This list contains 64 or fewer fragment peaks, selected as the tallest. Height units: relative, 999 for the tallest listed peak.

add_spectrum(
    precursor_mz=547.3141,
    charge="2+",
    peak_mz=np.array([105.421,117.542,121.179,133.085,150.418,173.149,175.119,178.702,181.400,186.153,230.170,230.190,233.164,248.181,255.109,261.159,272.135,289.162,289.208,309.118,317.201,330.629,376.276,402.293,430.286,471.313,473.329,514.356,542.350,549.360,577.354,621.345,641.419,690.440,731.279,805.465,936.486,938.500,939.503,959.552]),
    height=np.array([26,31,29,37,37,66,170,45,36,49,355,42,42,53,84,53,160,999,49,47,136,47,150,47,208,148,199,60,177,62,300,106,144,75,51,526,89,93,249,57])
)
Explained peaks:
175.119  y(1)+ +R
289.162  y(2)+ +N
317.201  b(1)+ +[TMT6plex]-S
430.286  b(2)+ +L
577.354  b(3)+ +F
690.440  b(4)+ +L
805.465  b(5)+ +D
272.135  y(2)-NH3+
289.208  a(1)+
402.293  a(2)+
549.360  a(3)+
233.164  int. LF-CO
261.159  int. LF
230.170  cleaved tag
Proposed peptide: [TMT6plex]-SLFLDNR - almost certain, 98%
PTMs: a TMT 6/10/11-plex tag on the N-terminus
Elemental formula: C46[13C]4H81N12[15N]O14
Precursor error: +0.5 ppm
Source protein: F-box/LRR-repeat protein 8 (FBXL8, A0A8C0T202)
Species: Canis lupus
Precursor neutral mass: 1092.614 Da
Order not shown by the fragments: none

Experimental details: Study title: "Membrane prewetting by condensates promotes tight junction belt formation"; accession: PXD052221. Sampled organism(s): Canis lupus familiaris. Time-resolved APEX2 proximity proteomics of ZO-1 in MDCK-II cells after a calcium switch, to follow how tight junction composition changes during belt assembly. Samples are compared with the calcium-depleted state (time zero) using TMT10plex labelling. The peptides come from proteins digested with trypsin. Measured on Orbitrap Fusion Lumos.